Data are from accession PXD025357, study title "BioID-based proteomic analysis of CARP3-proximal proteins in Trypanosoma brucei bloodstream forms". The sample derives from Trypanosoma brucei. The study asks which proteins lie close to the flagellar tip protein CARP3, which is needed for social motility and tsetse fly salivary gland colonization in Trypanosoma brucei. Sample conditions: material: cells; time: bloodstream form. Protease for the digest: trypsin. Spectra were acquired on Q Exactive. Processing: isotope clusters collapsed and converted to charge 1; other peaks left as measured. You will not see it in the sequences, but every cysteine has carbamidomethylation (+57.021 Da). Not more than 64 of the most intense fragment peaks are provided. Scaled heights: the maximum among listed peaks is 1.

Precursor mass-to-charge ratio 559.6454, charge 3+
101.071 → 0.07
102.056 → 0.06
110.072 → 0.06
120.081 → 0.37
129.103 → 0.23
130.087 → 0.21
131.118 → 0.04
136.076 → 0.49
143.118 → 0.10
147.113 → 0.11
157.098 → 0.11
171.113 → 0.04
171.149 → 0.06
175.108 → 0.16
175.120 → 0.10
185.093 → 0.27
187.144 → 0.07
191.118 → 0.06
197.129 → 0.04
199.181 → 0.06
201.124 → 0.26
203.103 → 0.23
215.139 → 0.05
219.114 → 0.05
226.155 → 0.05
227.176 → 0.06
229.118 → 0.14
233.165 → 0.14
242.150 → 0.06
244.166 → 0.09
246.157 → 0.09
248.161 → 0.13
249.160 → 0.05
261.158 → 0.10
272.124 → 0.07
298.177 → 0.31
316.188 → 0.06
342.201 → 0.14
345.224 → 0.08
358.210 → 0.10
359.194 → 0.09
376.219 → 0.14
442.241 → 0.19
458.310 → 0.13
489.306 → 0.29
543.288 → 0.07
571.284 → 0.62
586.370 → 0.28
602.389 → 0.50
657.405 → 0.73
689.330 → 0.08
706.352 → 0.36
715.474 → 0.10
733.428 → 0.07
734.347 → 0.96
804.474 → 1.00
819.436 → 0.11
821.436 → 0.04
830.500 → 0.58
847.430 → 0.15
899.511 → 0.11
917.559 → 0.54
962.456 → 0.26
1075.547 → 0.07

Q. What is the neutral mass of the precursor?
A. It comes to 1675.914 Da, via (m/z − 1.00728) × 3.

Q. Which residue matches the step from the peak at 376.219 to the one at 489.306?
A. The gap is 113.087, which matches leucine or isoleucine (L/I), residue mass 113.084.

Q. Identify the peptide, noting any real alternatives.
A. GRIDEYLN[+0.9840]LLLQTK (prob. 99%)

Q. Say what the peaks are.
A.
- y1, 147.113
- y2, 248.161
- y3, 376.219
- y4, 489.306
- y5, 602.389
- y6, 715.474
- y7, 830.500
- b4, 442.241
- b5, 571.284
- b6, 734.347
- b7, 847.430
- b8, 962.456
- b9, 1075.547
- y1-H2O, 129.103
- y1-NH3, 130.087
- y3-H2O, 358.210
- y3-NH3, 359.194
- a5, 543.288
- a6, 706.352
- a7, 819.436
- internal-LL-CO, 199.181
- internal-ID-CO, 201.124
- internal-LL, 227.176
- internal-ID, 229.118
- internal-LQ, 242.150
- internal-LN[+0.9840]L, 342.201
- imm(Q), 101.071
- imm(E), 102.056
- imm(Y), 136.076

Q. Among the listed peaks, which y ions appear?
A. y1, y2, y3, y4, y5, y6 and y7.